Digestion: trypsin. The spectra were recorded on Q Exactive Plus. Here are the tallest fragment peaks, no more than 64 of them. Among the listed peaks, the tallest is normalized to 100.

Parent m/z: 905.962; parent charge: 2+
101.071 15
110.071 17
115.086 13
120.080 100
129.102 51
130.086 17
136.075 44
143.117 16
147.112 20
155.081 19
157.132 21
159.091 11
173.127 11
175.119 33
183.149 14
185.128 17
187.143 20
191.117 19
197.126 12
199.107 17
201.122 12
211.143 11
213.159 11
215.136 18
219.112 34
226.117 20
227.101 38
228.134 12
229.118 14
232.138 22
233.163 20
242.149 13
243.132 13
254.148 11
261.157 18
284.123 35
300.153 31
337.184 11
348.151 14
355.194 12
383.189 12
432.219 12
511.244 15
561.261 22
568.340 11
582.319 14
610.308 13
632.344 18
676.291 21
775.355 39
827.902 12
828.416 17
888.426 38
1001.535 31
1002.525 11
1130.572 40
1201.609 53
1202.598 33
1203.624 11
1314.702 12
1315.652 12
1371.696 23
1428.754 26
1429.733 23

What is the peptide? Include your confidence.
VGPEGGLAELIVDEAEGR, probability 0.99

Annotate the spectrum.
129.102 (a2) | 175.119 (y1) | 228.134 (int GGL) | 232.138 (y2) | 242.149 (int GLA) | 254.148 (b3) | 284.123 (int GPE) | 355.194 (a4) | 383.189 (b4) | 432.219 (y4) | 561.261 (y5) | 582.319 (a7) | 610.308 (b7) | 676.291 (y6) | 775.355 (y7) | 827.902 (y16++) | 888.426 (y8) | 1001.535 (y9) | 1130.572 (y10) | 1201.609 (y11) | 1314.702 (y12) | 1371.696 (y13) | 1428.754 (y14)

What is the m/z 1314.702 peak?
Assignment for m/z 1314.702: y12, i.e. the last 12 residues (LAELIVDEAEGR), charge 1+.

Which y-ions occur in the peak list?
y1, y2, y4, y5, y6, y7, y8, y9, y10, y11, y12, y13, y14 and y16.